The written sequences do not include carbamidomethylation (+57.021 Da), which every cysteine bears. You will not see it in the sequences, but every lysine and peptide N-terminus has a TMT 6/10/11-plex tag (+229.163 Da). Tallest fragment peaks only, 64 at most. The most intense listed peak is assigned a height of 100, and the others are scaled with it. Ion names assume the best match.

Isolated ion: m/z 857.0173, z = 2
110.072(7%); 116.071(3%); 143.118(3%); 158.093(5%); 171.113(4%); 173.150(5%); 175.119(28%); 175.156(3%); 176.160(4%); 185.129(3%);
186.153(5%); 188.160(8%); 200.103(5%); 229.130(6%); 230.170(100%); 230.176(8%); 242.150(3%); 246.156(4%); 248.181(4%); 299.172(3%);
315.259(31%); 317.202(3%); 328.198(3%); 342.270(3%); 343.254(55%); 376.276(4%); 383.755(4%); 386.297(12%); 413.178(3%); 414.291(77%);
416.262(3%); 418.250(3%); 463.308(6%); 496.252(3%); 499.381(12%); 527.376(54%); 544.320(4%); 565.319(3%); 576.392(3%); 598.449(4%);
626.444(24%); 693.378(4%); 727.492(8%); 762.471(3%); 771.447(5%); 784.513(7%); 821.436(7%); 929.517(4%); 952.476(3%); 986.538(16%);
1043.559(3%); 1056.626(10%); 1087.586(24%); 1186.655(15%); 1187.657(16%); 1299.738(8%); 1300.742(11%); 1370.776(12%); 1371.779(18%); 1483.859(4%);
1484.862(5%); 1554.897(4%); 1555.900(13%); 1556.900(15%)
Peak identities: 175.119 is y1 | 246.156 is y2 | 416.262 is y4 | 544.320 is y6 | 771.447 is y9 | 929.517 is y11 | 986.538 is y12 | 1087.586 is y13 | 1186.655 is y14 | 1299.738 is y15 | 1370.776 is y16 | 343.254 is b1 | 414.291 is b2 | 527.376 is b3 | 626.444 is b4 | 727.492 is b5 | 784.513 is b6 | 1056.626 is b10 | 158.093 is y1-NH3 | 229.130 is y2-NH3 | 328.198 is y3-NH3 | 315.259 is a1 | 386.297 is a2 | 499.381 is a3 | 598.449 is a4 | 143.118 is int. GI-CO | 171.113 is int. GI | 185.129 is int. AL | 200.103 is int. GAA | 242.150 is int. IGA | 299.172 is int. GIGA | 230.170 is intact tag | 1187.657 is y14 isotope | 1300.742 is y15 isotope | 1371.779 is y16 isotope
Ranking:
  LALVTGASGGIGAAVAR (prob. 0.99)
Precursor error: +3.1 ppm; Explained intensity: 80%; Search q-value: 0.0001; From protein: Dehydrogenase/reductase SDR family member 11 (DHRS11, Q6UWP2); Organism: Homo sapiens; Residues the ladder does not order: A7-S8, G12-A13, A14-V15

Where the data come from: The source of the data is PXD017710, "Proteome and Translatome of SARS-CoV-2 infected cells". Sample species: Homo sapiens. Sample details: run type: fraction series; material: cells; fraction: 8. Digestion: trypsin. How were the spectra acquired? On Q Exactive HF, using HCD.